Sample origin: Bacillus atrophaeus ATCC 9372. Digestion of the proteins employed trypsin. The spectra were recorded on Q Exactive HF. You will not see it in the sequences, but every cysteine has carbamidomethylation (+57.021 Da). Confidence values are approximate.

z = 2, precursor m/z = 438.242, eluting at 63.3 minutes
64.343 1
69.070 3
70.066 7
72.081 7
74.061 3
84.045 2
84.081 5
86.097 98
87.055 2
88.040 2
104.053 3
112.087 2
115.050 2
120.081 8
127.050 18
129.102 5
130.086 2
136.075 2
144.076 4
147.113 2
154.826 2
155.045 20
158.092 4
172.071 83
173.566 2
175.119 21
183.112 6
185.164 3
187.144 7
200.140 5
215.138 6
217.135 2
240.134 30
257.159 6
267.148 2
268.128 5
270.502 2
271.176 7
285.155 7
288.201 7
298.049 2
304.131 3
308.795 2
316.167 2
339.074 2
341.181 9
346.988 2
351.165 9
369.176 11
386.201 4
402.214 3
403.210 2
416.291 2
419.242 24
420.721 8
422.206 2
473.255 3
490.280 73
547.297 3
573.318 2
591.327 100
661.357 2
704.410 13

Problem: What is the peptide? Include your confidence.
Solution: GNITAMLR
Posterior probability: 99%

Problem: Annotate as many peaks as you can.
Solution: y(5) at 591.327 | Imm-L/I at 86.097 | b(2) at 172.071 | y(4) at 490.280 | y(3) at 419.242 | y(1) at 175.119 | b(2)-NH3 at 155.045 | y(6) at 704.410 | b(4)-NH3 at 369.176 | y(2) at 288.201 | b(3) at 285.155 | internal IT-CO at 187.144 | y(2)-NH3 at 271.176 | a(3) at 257.159 | internal IT at 215.138 | b(3)-NH3 at 268.128 | y(1)-NH3 at 158.092 | b(4) at 386.201 | a(2) at 144.076 | y(4)-NH3 at 473.255 | y(3)-NH3 at 402.214 | Imm-T at 74.061 | Imm-M at 104.053 | internal TAM at 304.131 | Imm-N at 87.055 | Imm-R-NH3 at 112.087 | y(5)-H2O at 573.318 | internal AML at 316.167